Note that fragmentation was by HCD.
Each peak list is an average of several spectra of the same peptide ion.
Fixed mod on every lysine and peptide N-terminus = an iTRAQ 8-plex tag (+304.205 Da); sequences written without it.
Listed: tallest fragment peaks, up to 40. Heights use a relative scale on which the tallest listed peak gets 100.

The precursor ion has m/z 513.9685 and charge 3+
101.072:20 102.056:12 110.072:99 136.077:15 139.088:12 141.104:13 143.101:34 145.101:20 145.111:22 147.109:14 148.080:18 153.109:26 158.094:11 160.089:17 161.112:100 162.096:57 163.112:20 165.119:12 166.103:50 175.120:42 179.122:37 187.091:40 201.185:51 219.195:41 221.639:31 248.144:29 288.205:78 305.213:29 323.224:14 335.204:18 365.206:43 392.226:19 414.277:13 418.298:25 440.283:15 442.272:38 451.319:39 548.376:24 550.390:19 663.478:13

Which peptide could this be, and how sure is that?
HLNNLQLDLR
P(correct): 99%

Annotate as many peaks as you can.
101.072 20 immonium Q
102.056 12 none
110.072 99 immonium H
136.077 15 none
139.088 12 none
141.104 13 none
143.101 34 none
145.101 20 none
145.111 22 none
147.109 14 none
148.080 18 none
153.109 26 none
158.094 11 y1-NH3
160.089 17 none
161.112 100 none
162.096 57 none
163.112 20 none
165.119 12 none
166.103 50 none
175.120 42 y1
179.122 37 none
187.091 40 none
201.185 51 none
219.195 41 none
221.639 31 b1++
248.144 29 none
288.205 78 y2
305.213 29 whole tag
323.224 14 none
335.204 18 b3++
365.206 43 none
392.226 19 b4++
414.277 13 a1
418.298 25 none
440.283 15 none
442.272 38 b1
451.319 39 none
548.376 24 none
550.390 19 none
663.478 13 none

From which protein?
ATP synthase subunit a (atpB, P0AB98), residues 15 to 24.